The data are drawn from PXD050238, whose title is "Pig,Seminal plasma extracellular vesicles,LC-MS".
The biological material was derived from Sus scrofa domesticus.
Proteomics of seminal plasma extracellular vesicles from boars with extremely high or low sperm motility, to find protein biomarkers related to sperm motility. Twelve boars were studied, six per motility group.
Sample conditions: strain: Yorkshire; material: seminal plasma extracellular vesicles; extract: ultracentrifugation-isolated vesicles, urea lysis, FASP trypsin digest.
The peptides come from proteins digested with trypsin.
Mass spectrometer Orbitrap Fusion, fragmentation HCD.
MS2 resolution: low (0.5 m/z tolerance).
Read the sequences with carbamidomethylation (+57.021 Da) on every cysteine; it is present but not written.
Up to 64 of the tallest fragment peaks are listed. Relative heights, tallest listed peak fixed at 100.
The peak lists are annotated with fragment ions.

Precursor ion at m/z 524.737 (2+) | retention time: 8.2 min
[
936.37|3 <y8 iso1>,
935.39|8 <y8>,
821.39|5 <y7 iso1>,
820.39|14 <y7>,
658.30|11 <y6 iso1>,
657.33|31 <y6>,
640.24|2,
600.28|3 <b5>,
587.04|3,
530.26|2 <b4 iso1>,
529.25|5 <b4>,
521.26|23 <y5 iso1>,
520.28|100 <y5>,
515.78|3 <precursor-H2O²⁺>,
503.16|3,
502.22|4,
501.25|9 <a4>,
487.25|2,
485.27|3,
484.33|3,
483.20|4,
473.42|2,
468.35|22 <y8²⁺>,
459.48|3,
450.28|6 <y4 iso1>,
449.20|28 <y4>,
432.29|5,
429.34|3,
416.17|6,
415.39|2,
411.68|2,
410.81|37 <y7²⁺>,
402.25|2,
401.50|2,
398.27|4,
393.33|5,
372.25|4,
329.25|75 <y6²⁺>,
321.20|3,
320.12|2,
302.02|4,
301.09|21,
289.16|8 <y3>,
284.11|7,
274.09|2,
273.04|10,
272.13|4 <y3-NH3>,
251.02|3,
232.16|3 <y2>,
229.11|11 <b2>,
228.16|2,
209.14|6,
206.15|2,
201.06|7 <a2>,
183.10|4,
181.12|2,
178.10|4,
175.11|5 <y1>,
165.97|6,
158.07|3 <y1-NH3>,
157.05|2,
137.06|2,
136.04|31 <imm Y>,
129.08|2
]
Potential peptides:
- LDYHACGGR | 0.99
Mods: only the fixed ones; Calculated mass: 1047.4556 Da; Stretches of unproven order: none